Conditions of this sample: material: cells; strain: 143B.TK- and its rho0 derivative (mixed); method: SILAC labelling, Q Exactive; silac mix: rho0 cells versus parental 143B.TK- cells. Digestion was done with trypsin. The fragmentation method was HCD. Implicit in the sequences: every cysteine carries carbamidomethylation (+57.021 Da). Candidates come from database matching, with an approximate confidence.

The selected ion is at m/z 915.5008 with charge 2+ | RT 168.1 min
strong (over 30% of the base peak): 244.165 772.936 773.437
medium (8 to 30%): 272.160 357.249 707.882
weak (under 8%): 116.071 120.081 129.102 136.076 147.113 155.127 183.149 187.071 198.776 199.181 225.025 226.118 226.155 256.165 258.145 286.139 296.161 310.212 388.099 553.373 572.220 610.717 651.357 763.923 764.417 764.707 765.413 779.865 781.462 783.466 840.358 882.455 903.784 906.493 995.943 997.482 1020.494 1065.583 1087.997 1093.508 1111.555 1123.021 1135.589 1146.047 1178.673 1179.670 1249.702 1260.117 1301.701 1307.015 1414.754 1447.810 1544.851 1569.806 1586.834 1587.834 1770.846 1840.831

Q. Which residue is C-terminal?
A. Lysine, K.

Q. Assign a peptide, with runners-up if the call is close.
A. EGVPPTALFHPMPVLPK
Match probability: 99%

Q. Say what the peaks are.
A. [(120.08, "imm F"), (129.10, "y1-H2O"), (147.11, "y1"), (187.07, "b2"), (226.16, "y2-H2O"), (244.17, "y2"), (258.15, "a3"), (286.14, "b3"), (296.16, "int. PPT"), (310.21, "int. PVL"), (357.25, "y3"), (553.37, "y5"), (763.92, "y14-H2O^2+"), (764.42, "y14-NH3^2+"), (765.41, "b8"), (772.94, "y14^2+"), (773.44, "y14^2+ 13C"), (781.46, "y7"), (906.49, "p-H2O^2+"), (1065.58, "y9"), (1178.67, "y10"), (1179.67, "y10 13C"), (1249.70, "y11"), (1447.81, "y13"), (1544.85, "y14"), (1586.83, "b15"), (1587.83, "b15 13C")]

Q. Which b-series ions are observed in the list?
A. b2, b3, b8 and b15.

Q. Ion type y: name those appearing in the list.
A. y1, y2, y3, y5, y7, y9, y10, y11, y13 and y14.

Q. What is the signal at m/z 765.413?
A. The peak at m/z 765.413 is b8: the first 8 residues (EGVPPTAL), charge 1+.